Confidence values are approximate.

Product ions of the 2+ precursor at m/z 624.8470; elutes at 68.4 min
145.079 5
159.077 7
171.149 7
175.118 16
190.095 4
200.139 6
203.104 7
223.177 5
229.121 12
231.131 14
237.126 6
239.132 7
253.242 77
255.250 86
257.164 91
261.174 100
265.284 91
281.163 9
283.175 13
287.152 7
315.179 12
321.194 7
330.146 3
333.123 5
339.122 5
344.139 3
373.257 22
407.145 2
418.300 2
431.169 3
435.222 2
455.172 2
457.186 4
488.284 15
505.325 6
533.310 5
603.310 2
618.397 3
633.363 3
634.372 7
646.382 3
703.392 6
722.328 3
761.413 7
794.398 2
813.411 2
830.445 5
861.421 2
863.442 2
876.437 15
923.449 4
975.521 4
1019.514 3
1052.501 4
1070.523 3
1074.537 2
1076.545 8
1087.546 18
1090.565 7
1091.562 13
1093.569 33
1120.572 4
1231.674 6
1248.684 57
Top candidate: [TMTpro]-NNIDDVVR
Certainty: 0.99
Precursor mass error: -0.0 ppm; Intensity explained: 28%
Matched peaks: y1 175.12, y3 373.26, y4 488.28, y5 603.31, y7 830.45, b2 533.31, b3 646.38, b4 761.41, b5 876.44, b6 975.52, y2-NH3 257.16, y7-NH3 813.41, a3 618.40, parent 1248.68

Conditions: The sample was obtained from Cricetulus griseus. The digestion used trypsin. Run on timsTOF Pro.